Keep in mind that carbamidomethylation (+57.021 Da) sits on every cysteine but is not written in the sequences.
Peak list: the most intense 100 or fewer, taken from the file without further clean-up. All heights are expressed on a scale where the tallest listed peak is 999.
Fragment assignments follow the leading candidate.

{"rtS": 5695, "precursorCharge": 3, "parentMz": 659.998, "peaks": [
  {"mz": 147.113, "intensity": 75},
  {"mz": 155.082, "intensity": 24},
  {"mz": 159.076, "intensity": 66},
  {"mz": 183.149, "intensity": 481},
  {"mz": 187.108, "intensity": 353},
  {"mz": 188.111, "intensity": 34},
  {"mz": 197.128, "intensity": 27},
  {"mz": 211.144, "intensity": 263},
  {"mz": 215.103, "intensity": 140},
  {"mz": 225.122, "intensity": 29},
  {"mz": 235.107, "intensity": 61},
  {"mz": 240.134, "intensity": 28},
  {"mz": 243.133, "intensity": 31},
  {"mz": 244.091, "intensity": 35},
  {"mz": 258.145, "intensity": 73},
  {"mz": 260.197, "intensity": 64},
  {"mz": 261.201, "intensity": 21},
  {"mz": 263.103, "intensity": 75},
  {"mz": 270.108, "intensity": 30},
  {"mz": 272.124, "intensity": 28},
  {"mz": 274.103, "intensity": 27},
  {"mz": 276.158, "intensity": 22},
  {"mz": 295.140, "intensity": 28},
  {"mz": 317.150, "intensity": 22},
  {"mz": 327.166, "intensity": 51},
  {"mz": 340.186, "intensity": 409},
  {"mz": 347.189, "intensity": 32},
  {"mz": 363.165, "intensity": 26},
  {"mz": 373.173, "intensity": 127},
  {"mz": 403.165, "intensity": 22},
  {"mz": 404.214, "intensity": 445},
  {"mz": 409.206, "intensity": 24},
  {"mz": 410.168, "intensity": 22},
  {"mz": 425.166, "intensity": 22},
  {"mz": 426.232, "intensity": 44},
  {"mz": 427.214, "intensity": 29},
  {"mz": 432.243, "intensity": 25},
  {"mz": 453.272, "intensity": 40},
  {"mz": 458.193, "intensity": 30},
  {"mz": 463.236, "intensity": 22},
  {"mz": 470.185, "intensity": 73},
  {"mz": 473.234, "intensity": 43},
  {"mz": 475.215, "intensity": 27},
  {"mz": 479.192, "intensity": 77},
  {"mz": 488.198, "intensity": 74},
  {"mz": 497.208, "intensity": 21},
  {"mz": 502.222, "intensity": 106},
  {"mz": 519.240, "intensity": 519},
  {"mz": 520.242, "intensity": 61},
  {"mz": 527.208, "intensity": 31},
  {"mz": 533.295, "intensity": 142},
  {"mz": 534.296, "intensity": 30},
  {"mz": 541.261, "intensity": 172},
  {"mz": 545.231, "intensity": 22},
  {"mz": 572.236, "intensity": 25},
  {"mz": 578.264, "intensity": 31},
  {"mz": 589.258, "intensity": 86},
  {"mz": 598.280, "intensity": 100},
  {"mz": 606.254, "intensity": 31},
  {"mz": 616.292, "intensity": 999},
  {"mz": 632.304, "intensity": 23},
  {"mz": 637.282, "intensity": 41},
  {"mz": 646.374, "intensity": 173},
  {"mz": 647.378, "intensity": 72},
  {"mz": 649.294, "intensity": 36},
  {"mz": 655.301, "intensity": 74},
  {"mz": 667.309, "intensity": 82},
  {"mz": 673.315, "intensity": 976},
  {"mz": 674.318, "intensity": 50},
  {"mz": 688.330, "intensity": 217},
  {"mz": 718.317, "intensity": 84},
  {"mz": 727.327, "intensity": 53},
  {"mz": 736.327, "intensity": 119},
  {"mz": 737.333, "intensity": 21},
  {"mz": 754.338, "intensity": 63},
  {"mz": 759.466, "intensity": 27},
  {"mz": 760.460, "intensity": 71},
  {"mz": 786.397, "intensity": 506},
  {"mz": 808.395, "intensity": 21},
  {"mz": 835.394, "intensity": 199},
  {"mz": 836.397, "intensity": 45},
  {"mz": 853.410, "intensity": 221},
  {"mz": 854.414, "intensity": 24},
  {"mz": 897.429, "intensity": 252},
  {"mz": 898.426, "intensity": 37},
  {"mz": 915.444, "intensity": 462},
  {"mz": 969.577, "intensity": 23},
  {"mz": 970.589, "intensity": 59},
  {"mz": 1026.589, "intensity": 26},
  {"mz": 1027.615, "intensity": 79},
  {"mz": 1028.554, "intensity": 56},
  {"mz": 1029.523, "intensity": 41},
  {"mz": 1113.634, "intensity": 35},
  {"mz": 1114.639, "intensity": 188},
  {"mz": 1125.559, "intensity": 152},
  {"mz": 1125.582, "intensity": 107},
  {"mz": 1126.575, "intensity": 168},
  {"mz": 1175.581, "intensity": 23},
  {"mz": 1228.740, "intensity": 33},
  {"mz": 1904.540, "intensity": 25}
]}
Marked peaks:
mz,ion
147.11,y1
276.16,y2
347.19,y3
404.21,y4
519.24,y5
616.29,y6
673.32,y7
786.40,y8
915.44,y9
1125.58,y11
159.08,b2
258.15,b3
373.17,b4
667.31,b6
754.34,b7
853.41,b8
598.28,y6-H2O
655.30,y7-H2O
897.43,y9-H2O
240.13,b3-H2O
502.22,b5-H2O
649.29,b6-H2O
736.33,b7-H2O
835.39,b8-H2O
155.08,int(GP)
183.15,int(PI-CO)
187.11,int(SV)
197.13,int(VP)
211.14,int(PI)
215.10,int(VD)
225.12,int(IE-H2O)
235.11,int(FS)
243.13,int(IE)
244.09,int(N(+0.98)GA)
263.10,int(DF)
270.11,int(GPN(+0.98))
272.12,int(GVD)
340.19,int(PIE)
410.17,int(DFF)
453.27,int(PIEL)
470.19,int(PN(+0.98)GAE)
188.11,int(SV) M+1
520.24,y5 M+1
674.32,y7 M+1
737.33,b7-H2O M+1
836.40,b8-H2O M+1
854.41,b8 M+1
898.43,y9-H2O M+1
Possible sequences: {"TGVDFFSVPIELGPN(+0.98)GAEK": "firm, 99%"}
Chemical formula: C90H136N20O30 | Matched intensity: 73% | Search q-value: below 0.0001 | Protein match: Malate dehydrogenase (SMACR_07106, A0A8S8ZPP0) | Position in protein: 272-290 | Taxon: Sordaria macrospora | Observed mass: 1976.972 Da | Order not shown by the fragments: T1-G2, P9-I10

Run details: Source organism: Sordaria macrospora. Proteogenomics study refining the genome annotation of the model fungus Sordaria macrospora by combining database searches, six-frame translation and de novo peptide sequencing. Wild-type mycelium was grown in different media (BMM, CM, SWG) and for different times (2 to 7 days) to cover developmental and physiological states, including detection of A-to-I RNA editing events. Recorded for this sample: strain: R19027 (wild type); genotype: wild type; genome: PRJNA391581; material: mycelium; time: 7 days; medium: BMM liquid medium; method: trypsin digestion, pH 8. Enzymatic digestion was performed using trypsin.